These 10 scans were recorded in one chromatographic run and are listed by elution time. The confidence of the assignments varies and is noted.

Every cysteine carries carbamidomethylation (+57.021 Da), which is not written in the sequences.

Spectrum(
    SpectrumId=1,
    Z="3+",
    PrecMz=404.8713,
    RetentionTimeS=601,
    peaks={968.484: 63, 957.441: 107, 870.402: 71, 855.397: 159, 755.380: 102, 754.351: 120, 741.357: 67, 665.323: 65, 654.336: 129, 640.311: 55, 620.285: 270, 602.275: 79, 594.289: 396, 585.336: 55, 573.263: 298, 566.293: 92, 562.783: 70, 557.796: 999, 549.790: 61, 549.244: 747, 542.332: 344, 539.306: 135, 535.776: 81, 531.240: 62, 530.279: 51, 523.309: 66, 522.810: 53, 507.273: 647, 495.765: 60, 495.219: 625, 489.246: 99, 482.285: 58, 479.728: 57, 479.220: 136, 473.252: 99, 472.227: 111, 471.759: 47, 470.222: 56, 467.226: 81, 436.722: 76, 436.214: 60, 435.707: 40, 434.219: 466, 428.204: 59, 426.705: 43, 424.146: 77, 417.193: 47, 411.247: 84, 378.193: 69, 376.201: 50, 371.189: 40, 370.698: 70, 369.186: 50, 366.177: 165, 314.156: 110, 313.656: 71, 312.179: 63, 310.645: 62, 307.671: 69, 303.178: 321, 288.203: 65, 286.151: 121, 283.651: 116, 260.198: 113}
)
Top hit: AALSDTDGAVHR
Estimated probability: 90%
Modified residues: none; Calculated mass: 1211.5895 Da; Bonds covered: 8 of 11
Peak identities: 312.179 [y2], 369.186 [y7-H2O^2+], 378.193 [y7^2+], 411.247 [y3], 426.705 [y8-H2O^2+], 435.707 [y8^2+], 470.222 [y9-H2O^2+], 479.220 [y9^2+], 482.285 [y4], 539.306 [y5], 654.336 [y6], 755.380 [y7], 870.402 [y8], 957.441 [y9]
Apparently also in the isolation window: VHEEVADMQR [z=3] - 303.178 [y2], 366.177 [b3], 434.219 [y3], 495.219 [b4], 549.244 [y4], 594.289 [b5], 620.285 [y5], 665.323 [b6]

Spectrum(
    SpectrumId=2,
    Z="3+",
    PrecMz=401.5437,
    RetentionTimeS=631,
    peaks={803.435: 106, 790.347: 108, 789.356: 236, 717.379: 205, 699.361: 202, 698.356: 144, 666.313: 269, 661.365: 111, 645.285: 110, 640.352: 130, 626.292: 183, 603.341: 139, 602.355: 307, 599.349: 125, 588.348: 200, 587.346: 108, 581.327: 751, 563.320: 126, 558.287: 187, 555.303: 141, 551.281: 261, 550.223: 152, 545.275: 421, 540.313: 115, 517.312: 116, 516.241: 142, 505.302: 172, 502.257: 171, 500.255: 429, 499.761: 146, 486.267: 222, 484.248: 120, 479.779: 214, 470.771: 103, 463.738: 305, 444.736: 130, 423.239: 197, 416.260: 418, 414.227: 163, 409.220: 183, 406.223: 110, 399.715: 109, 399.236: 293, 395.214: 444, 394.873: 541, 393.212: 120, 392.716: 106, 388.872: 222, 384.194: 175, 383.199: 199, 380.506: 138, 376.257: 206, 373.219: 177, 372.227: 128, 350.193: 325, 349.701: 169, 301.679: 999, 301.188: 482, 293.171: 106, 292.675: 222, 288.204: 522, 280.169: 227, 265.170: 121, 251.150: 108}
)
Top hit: LYDRDPAAPGK
Estimated probability: 90%
Modified residues: none; Calculated mass: 1201.6091 Da; Bonds covered: 7 of 10
Peak identities: 301.188 [y3], 372.227 [y4], 406.223 [y8^2+], 463.738 [y9^2+], 500.255 [b9^2+], 540.313 [y6], 545.275 [y10^2+]

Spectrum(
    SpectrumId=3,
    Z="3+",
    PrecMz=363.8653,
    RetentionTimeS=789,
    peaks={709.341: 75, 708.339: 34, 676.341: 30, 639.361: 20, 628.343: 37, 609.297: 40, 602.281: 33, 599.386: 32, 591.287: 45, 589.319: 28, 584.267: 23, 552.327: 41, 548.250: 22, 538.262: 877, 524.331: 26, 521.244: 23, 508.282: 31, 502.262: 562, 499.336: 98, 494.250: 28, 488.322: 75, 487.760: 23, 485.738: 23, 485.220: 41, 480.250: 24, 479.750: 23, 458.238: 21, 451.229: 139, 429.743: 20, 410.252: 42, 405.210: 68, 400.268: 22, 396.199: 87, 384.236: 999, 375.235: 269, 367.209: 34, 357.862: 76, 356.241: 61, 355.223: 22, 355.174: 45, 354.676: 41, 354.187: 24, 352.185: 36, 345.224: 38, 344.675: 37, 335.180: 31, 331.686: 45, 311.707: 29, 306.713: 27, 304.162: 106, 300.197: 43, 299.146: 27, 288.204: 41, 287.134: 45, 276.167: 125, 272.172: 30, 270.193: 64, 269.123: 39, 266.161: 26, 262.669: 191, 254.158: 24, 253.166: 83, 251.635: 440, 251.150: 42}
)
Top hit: LRNPASFER
Estimated probability: 99%
Modified residues: none; Calculated mass: 1088.5727 Da; Bonds covered: 7 of 8
Peak identities: 253.166 [b2-NH3], 270.193 [b2], 287.134 [y2-NH3], 304.162 [y2], 344.675 [y6-H2O^2+], 356.241 [a3], 357.862 [p-H2O^3+], 367.209 [b3-NH3], 384.236 [b3], 451.229 [y3], 458.238 [b8^2+], 479.750 [y8-H2O^2+], 480.250 [y8-H2O^2+ M+1], 524.331 [a5], 538.262 [y4], 552.327 [b5], 591.287 [y5-H2O], 609.297 [y5], 639.361 [b6]

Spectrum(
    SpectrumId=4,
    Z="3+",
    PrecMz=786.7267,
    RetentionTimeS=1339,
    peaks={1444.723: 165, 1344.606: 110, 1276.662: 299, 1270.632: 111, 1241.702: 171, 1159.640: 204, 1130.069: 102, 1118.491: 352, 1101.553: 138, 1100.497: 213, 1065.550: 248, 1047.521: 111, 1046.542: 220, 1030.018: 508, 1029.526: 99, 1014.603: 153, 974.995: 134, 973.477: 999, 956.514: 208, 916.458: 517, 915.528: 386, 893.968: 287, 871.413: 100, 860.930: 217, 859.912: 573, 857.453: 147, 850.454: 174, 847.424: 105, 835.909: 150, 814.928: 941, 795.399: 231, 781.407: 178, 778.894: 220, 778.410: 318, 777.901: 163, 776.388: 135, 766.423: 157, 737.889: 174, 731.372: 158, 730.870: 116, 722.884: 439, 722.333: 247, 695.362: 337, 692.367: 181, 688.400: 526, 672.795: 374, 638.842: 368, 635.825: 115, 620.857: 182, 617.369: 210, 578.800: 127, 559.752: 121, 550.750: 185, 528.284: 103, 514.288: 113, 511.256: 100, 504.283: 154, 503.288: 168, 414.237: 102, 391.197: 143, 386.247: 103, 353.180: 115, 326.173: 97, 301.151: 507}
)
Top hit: FRTHESDTGSPEVQVALLSER
Estimated probability: 90%
Modified residues: none; Calculated mass: 2357.1612 Da; Bonds covered: 7 of 20
Peak identities: 326.173 [internal-PEV], 391.197 [y3], 504.283 [y4], 550.750 [b10-H2O^2+], 559.752 [b10^2+], 617.369 [y5], 620.857 [y11^2+], 672.795 [b12^2+], 688.400 [y6], 722.333 [b13^2+], 835.909 [y16-NH3^2+], 871.413 [b16^2+], 915.528 [y8], 1014.603 [y9], 1100.497 [b10-H2O], 1118.491 [b10], 1344.606 [b12]

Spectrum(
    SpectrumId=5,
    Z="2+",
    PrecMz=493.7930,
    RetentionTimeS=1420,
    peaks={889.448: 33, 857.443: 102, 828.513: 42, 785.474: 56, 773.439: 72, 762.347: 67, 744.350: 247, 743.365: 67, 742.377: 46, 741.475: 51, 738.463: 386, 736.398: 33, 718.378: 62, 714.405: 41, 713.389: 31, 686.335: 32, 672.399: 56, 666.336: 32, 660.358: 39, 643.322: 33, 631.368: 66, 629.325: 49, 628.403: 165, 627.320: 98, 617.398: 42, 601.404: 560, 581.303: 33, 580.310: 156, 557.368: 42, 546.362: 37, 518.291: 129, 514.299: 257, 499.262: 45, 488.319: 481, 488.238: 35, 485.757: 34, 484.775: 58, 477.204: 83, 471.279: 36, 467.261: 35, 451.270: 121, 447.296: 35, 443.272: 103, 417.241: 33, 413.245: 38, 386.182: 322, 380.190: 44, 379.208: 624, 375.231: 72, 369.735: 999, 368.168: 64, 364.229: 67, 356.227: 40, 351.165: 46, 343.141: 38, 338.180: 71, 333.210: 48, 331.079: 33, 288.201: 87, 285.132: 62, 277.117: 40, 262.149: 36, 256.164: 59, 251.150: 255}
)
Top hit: TFHLLLSR
Estimated probability: 99%
Modified residues: none; Calculated mass: 985.5709 Da; Bonds covered: 6 of 7
Peak identities: 251.150 [internal-HL], 262.149 [y2], 285.132 [internal-FH], 368.168 [b3-H2O], 369.735 [y6^2+], 375.231 [y3], 386.182 [b3], 443.272 [y7^2+], 488.319 [y4], 499.262 [b4], 601.404 [y5], 738.463 [y6]

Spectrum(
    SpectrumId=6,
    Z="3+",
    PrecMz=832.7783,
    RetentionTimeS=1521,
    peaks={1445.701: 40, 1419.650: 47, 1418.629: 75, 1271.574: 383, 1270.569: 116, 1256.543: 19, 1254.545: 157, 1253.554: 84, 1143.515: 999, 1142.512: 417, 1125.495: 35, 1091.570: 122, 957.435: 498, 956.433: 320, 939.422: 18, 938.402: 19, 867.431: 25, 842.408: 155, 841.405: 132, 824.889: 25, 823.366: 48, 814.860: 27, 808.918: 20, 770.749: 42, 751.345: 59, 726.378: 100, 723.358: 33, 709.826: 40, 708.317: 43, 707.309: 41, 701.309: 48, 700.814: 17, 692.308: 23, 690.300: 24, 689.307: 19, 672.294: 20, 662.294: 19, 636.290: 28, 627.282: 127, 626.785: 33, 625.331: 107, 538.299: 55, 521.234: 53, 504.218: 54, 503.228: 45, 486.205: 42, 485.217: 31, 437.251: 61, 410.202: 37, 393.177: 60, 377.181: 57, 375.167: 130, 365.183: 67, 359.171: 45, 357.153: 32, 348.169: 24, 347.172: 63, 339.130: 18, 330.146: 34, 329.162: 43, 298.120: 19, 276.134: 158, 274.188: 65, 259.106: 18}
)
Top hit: SVKPGDALIGLPSSGLHSNGYSLAR
Estimated probability: 60%
Competing matches: something else - 40%
Peak identities: 723.358 [y14^2+], 770.749 [y23^3+], 867.431 [y8], 1091.570 [y22^2+], 1445.701 [y14]
Apparently also in the isolation window: GSTFQWDDTSTYVR [z=2] - 274.188 [y2], 393.177 [b4], 437.251 [y3], 521.234 [b5], 538.299 [y4], 625.331 [y5], 726.378 [y6], 841.405 [y7], 956.433 [y8], 1142.512 [y9], 1270.569 [y10]

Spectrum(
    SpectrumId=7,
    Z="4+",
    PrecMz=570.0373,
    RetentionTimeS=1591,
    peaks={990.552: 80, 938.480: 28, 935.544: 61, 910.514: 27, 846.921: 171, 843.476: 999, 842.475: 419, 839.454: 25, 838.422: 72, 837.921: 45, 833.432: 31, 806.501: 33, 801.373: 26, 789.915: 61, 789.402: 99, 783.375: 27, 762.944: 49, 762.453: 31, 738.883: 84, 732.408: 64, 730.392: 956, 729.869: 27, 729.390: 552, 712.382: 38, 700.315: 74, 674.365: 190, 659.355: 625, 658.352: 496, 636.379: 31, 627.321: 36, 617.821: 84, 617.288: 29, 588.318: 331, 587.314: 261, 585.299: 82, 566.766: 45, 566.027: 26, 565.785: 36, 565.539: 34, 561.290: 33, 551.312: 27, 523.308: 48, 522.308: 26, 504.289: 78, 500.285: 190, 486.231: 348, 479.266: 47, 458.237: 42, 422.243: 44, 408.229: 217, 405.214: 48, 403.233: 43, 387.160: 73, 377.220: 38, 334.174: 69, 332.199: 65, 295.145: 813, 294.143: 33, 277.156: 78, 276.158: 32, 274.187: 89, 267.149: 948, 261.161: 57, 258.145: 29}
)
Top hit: DRDVVDTELCLKDLETVEK
Estimated probability: 99%
Modified residues: only the fixed ones; Calculated mass: 2276.1206 Da; Bonds covered: 9 of 18
Peak identities: 258.145 [y2-H2O], 276.158 [y2], 387.160 [b3], 458.237 [a4], 486.231 [b4], 565.539 [p-H2O^4+], 565.785 [p-NH3^4+], 585.299 [b5], 617.821 [y10^2+], 674.365 [y11^2+], 700.315 [b6], 729.869 [y12-H2O^2+], 738.883 [y12^2+], 789.402 [y13^2+], 801.373 [b7], 833.432 [y7], 837.921 [y14-H2O^2+], 838.422 [y14-H2O^2+ M+1], 846.921 [y14^2+]
Apparently also in the isolation window: FFLAASPEVR [z=2] - 274.187 [y2], 295.145 [b2], 408.229 [b3], 479.266 [b4], 500.285 [y4], 587.314 [y5], 658.352 [y6], 729.390 [y7], 842.475 [y8]

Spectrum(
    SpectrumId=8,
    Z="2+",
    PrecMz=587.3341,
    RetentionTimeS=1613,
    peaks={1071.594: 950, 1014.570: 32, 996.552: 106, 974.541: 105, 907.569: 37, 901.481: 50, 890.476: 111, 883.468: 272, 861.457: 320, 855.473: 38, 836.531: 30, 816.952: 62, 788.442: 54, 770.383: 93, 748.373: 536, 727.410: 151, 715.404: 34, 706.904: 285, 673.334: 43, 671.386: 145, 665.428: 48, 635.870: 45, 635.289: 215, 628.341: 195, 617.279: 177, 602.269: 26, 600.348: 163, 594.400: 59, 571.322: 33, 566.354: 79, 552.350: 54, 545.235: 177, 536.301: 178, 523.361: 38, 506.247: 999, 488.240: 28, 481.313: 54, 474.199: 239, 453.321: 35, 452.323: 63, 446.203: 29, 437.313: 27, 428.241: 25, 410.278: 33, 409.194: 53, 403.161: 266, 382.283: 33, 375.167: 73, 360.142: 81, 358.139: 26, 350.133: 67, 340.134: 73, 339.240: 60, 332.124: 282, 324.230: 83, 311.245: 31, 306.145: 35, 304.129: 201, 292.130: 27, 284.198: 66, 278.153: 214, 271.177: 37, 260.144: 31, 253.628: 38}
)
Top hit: GLLYVGGPEIR
Estimated probability: 90%
Modified residues: none; Calculated mass: 1172.6554 Da; Bonds covered: 4 of 10
Peak identities: 271.177 [y2-NH3], 284.198 [b3], 571.322 [y5], 628.341 [y6], 727.410 [y7], 890.476 [y8]

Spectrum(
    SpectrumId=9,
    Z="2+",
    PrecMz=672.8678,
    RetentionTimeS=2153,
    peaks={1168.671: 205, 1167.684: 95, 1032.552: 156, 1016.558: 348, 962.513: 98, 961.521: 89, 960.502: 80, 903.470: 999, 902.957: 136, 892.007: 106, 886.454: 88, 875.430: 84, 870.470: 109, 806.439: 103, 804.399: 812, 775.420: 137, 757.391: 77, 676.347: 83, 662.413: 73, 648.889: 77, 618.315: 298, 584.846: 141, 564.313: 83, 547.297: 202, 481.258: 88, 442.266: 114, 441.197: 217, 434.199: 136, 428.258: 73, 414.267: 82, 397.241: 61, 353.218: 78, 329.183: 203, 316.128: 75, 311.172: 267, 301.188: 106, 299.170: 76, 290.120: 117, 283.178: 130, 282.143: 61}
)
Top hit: GASLIVWALSDGR
Estimated probability: 90%
Modified residues: none; Calculated mass: 1343.7197 Da; Bonds covered: 5 of 12
Peak identities: 301.188 [a4], 311.172 [b4-H2O], 329.183 [b4], 434.199 [y4], 442.266 [b5], 618.315 [y6], 804.399 [y7], 903.470 [y8], 1016.558 [y9]

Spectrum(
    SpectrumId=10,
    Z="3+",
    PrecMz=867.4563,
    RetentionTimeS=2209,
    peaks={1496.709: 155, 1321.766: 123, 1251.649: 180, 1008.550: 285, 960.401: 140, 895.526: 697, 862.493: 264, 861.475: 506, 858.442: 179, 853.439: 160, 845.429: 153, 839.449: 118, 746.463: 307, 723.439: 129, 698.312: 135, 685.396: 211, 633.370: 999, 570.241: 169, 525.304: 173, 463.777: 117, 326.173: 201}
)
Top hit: TAVVKDAPLPLDEDQFDIPTFLR
Estimated probability: 90%
Modified residues: none; Calculated mass: 2599.3534 Da; Bonds covered: 7 of 22
Peak identities: 326.173 [internal-PLD], 570.241 [internal-PLDED], 633.370 [y5], 685.396 [b7], 746.463 [y6], 853.439 [y14^2+], 861.475 [y7], 895.526 [b9], 1008.550 [y8], 1251.649 [y10]

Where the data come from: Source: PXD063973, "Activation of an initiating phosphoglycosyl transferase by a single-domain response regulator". The material is from Myxococcus xanthus DK 1622. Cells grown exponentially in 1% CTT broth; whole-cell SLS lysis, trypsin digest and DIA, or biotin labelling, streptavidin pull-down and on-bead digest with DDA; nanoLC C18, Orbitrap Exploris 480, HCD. The sample: strain: DK1622 background; material: cells. Proteins were digested with trypsin. Spectra were acquired by HCD fragmentation; the instrument was Orbitrap Exploris 480.